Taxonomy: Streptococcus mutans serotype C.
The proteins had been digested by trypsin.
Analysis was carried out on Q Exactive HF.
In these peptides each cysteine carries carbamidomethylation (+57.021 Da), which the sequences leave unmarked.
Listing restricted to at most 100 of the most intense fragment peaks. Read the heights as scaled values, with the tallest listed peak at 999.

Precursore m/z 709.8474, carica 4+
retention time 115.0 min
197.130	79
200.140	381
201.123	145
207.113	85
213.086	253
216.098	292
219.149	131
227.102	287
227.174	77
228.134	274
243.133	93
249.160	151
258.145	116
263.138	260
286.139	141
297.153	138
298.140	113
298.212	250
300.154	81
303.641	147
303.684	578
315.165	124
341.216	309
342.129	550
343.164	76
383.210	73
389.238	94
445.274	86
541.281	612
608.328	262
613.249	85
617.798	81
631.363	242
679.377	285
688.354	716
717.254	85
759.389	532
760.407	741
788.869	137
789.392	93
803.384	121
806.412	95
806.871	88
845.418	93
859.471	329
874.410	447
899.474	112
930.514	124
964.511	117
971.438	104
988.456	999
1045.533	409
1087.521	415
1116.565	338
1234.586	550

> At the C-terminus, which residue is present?
It is arginine (R).

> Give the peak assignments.
988.46 is y9 | 688.35 is y6 | 541.28 is y5 | 342.13 is b3 | 1234.59 is y11 | 759.39 is y7 | 874.41 is y8 | 1087.52 is y10 | 227.10 is int PE | 213.09 is b2 | 201.12 is int SL | 286.14 is int LGD | 788.87 is y15²⁺ | 803.38 is b7 | 258.15 is int SLG | 971.44 is y9-NH3 | 845.42 is y16²⁺ | 243.13 is int EL | 300.15 is int ELG | 617.80 is y11²⁺ | 383.21 is y3

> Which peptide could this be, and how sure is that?
DPELGKYWASLGDGIFVNDAFGTAHR (prob. 0.99)

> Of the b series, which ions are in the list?
b2, b3 and b7.

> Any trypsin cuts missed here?
1, after K6.

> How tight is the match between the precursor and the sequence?
The theoretical value, m/z 709.8477, yields a relative error of -0.4 ppm.

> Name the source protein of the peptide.
Phosphoglycerate kinase (pgk, Q8DVV2), residues 132 to 157.